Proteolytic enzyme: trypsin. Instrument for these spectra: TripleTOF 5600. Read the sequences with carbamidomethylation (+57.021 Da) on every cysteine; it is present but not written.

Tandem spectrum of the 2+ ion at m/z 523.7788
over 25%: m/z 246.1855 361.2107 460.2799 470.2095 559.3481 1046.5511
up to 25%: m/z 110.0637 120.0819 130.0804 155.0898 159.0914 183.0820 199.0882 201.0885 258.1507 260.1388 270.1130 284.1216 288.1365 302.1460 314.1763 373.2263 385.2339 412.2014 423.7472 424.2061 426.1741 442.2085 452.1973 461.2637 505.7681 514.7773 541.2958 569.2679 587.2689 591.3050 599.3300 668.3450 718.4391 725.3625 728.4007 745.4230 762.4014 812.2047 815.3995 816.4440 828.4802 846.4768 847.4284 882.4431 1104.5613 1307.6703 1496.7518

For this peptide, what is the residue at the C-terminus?
Lysine (K)

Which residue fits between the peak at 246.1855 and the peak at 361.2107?
The match is aspartate (D): gap 115.0252, residue mass 115.0269.

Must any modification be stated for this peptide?
No modification to report.

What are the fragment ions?
159.0914  W immonium
201.0885  b2
246.1855  y2
260.1388  int(TW-CO)
288.1365  int(TW)
361.2107  y3
423.7472  y7++
460.2799  y4
470.2095  b4-H2O
514.7773  precursor-H2O++
559.3481  y5
668.3450  b6-H2O
728.4007  y6-NH3
745.4230  y6
846.4768  y7
882.4431  b8-H2O

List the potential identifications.
- EATWVVDVK, very high, 99%